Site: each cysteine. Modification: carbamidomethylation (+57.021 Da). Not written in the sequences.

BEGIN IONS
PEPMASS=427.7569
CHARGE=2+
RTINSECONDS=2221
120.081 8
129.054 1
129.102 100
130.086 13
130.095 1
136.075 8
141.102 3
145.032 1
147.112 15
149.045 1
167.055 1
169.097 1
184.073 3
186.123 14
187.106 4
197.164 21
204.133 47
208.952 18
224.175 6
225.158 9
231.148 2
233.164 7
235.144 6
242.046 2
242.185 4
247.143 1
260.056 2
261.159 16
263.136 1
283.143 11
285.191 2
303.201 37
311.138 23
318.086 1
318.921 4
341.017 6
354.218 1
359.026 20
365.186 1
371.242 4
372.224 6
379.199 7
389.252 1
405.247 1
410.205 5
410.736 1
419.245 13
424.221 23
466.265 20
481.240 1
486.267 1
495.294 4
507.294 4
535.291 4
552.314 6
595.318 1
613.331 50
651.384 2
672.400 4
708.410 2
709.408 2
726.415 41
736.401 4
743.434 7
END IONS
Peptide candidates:
#1 KLFYVGK, confident, 99%
Mods: none
Molecular formula: C43H67N9O9
Calculated monoisotopic mass: 853.5062 Da
Protein's organism: Homo sapiens
Precursor neutral mass: 853.499 Da
Order not shown by the fragments: none
Identified fragments: [(147.112, "y1"), (204.133, "y2"), (303.201, "y3"), (466.265, "y4"), (613.331, "y5"), (726.415, "y6"), (242.185, "b2"), (389.252, "b3"), (552.314, "b4"), (651.384, "b5"), (708.410, "b6"), (129.102, "y1-H2O"), (130.086, "y1-NH3"), (186.123, "y2-H2O"), (187.106, "y2-NH3"), (285.191, "y3-H2O"), (224.175, "b2-H2O"), (225.158, "b2-NH3"), (371.242, "b3-H2O"), (372.224, "b3-NH3"), (535.291, "b4-NH3"), (419.245, "precursor-NH3(2+)"), (233.164, "internal-LF-CO"), (235.144, "internal-YV-CO"), (261.159, "internal-LF"), (263.136, "internal-YV"), (283.143, "internal-FY-CO"), (311.138, "internal-FY"), (410.205, "internal-FYV"), (424.221, "internal-LFY"), (120.081, "imm F"), (136.075, "imm Y")]

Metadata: The sample material stems from Homo sapiens. The digestion used trypsin. MS/MS fragmentation: HCD.